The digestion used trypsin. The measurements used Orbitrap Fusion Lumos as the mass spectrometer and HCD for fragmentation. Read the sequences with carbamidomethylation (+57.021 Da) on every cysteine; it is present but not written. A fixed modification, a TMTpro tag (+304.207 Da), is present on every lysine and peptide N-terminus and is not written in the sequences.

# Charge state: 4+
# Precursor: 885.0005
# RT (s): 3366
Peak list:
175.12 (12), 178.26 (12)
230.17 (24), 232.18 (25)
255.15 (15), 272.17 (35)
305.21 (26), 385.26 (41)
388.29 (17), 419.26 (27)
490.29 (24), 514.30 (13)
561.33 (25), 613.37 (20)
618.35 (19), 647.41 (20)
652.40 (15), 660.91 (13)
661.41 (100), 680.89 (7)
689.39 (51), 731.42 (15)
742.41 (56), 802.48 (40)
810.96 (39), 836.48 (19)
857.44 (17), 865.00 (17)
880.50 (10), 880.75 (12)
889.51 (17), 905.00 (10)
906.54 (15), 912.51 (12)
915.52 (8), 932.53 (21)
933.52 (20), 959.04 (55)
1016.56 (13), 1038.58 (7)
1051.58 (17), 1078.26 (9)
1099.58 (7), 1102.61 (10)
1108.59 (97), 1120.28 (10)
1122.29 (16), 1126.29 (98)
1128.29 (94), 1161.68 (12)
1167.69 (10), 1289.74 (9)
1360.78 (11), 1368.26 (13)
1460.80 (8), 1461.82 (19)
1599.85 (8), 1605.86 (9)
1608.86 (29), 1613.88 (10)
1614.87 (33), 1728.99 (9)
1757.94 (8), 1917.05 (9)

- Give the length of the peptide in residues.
  It contains 26 residues.

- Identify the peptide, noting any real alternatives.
  1) NAAGAISKPSDSTGPITAKDEVELPR [near certain, 99%]

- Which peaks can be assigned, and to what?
    175.12 y1
  255.15 y2-NH3
  272.17 y2
  305.21 tag ion
  385.26 y3
  419.26 b1
  490.29 b2
  514.30 y4
  561.33 b3
  613.37 y5
  618.35 b4
  652.40 b8-H2O^2
  661.41 b8^2
  680.89 y9^2
  689.39 b5
  731.42 y10^2
  742.41 y6
  802.48 b6
  810.96 b11^2
  836.48 y12^2
  857.44 y7
  865.00 y13^2
  880.50 prec-H2O^4
  880.75 prec-NH3^4
  889.51 b7
  905.00 b13^2
  912.51 y20^3
  915.52 y14^2
  932.53 b20^3
  933.52 b14^2
  959.04 y15^2
  1016.56 y16^2
  1038.58 b16^2
  1051.58 b23^3
  1099.58 y18-H2O^2
  1108.59 y18^2
  1289.74 y8
  1360.78 y9
  1368.26 y20^2
  1461.82 y10
  1728.99 y13
  1917.05 y15

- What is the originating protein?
  Titin (Ttn, A2ASS6), residues 25388 to 25413.

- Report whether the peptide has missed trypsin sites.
  1 skipped, after K19.